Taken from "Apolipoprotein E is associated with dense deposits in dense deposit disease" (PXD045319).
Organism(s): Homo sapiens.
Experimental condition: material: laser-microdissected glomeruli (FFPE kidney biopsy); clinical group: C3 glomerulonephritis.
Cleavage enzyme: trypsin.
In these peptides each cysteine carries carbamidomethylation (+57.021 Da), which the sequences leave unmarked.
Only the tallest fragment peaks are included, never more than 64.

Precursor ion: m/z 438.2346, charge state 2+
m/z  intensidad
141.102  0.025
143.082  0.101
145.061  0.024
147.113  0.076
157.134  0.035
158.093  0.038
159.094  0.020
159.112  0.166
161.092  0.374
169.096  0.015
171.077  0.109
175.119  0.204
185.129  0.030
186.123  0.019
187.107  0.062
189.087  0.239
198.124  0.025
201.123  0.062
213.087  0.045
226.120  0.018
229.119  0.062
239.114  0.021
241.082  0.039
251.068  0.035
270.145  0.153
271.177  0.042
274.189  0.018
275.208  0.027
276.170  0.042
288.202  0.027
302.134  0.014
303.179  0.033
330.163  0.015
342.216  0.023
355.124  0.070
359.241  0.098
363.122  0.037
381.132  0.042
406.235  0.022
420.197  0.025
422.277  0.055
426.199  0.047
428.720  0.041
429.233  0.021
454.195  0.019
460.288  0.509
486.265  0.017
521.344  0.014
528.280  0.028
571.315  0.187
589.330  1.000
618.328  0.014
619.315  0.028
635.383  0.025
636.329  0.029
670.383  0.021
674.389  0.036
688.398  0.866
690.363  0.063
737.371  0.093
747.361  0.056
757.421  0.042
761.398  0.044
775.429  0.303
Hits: {"[Gln->pyro-Glu]-QENVFKK": "90%"}
Mods: cyclisation to pyroglutamate on the N-terminus; Monoisotopic mass: 874.4549 Da; Precursor error: -0.3 ppm; Bond coverage: 5 of 6; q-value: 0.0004; From protein: Agrin (AGRN, O00468); Location: 306-312
Labelled peaks:
m/z 147.113: y1+
m/z 355.124: b3+
m/z 422.277: y3+
m/z 426.199: a4+
m/z 213.087: a2+
m/z 241.082: b2+
m/z 275.208: y2+
m/z 635.383: y5+
m/z 429.233: parent-H2O++
m/z 454.195: b4+
m/z 521.344: y4+
Probably mixed in: TSVETALR, 2+, precursor 438.74. Ions: y1+ 175.119, b2+ 189.087, y2+ 288.202, y3+ 359.241, y4+ 460.288, y5+ 589.330, y6+ 688.398, y7+ 775.429